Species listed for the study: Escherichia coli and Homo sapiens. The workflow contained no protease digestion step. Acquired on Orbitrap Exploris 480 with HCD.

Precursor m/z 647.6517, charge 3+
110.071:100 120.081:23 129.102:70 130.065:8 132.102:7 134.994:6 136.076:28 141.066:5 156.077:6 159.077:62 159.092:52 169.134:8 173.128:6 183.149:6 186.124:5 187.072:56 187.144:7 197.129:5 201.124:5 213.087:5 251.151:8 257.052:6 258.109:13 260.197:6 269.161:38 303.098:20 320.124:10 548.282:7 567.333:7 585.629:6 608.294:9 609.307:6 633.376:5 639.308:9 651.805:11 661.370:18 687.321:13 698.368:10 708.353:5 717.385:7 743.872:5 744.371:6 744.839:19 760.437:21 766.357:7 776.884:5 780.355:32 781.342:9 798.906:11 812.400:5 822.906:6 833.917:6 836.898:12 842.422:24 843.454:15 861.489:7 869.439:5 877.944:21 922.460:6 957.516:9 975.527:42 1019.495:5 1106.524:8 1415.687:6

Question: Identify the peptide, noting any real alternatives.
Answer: DAASYQRLNSHMNALHL - 0.99

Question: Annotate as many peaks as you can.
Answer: 110.071 imm(H), 132.102 y1, 136.076 imm(Y), 159.077 a2, 187.072 b2, 251.151 y2-H2O, 258.109 b3, 269.161 y2, 567.333 y5, 585.629 y15³⁺, 609.307 y16³⁺, 698.368 y6, 744.839 b13²⁺, 780.355 b14²⁺, 798.906 y13²⁺, 833.917 y14-NH3²⁺, 836.898 b15²⁺, 842.422 y14²⁺, 869.439 y15-NH3²⁺, 877.944 y15²⁺, 922.460 y8, 1019.495 b9, 1106.524 b10